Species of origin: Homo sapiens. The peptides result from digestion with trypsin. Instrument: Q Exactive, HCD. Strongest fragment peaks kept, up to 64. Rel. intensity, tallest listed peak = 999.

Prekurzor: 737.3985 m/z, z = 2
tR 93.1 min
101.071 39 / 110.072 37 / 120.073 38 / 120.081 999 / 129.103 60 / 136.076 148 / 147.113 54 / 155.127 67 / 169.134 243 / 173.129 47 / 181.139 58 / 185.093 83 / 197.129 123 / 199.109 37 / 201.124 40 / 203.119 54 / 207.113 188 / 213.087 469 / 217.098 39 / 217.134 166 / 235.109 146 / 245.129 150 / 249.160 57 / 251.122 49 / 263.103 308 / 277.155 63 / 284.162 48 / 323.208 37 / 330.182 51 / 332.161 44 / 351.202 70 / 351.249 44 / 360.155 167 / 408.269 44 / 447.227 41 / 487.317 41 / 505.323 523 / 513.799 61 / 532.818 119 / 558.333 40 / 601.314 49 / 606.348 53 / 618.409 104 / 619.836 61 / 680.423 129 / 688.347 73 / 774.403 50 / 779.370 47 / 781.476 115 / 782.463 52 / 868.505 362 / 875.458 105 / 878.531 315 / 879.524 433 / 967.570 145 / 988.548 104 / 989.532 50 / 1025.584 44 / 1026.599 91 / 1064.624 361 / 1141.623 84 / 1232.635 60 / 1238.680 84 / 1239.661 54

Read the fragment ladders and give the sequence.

The precursor ion at m/z 737.3985 carries charge 2+, so its neutral mass is 1472.782 Da.

y ladder as read from the C-terminus, with water plus a proton (19.018) as the base:
y1 155.127: +136.109 = K(+8.01)
y3 351.249: +196.122 = maybe P + V; order not shown
y4 408.269: +57.020 = G
y5 505.323: +97.054 = P
y6 618.409: +113.086 = L/I
y7 781.476: +163.067 = Y
y8 868.505: +87.029 = S
y9 967.570: +99.065 = V
y10 1064.624: +97.054 = P
From the final y ion to the whole peptide (MH+): 409.17 = an unresolved gap

Putting the steps together: {409.17}PVSYLPG{196.122}K(+8). This is not a full sequence. L = Leu or Ile.

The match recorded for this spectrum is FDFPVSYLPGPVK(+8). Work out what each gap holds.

The gap of 409.17 is FDF, calculated 409.164.
The gap of 196.122 is PV, calculated 196.121.
Peptide mass: 1472.780 Da (calculated).

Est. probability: 99%
Fragment ions:
- y1, 155.127
- y3, 351.249
- y4, 408.269
- y5, 505.323
- y6, 618.409
- y7, 781.476
- y8, 868.505
- y9, 967.570
- y10, 1064.624
- y10^2+, 532.818
- y11^2+, 606.348
- b2, 263.103
- a2, 235.109
- int. PV-28, 169.134
- int. PV, 197.129
- int. FP-28, 217.134
- int. FP, 245.129
- int. YL-28, 249.160
- int. YL, 277.155
- int. PVS, 284.162
- int. PGPV, 351.202
- int. DFP, 360.155
- int. PVSY, 447.227
- imm(F), 120.081
- imm(Y), 136.076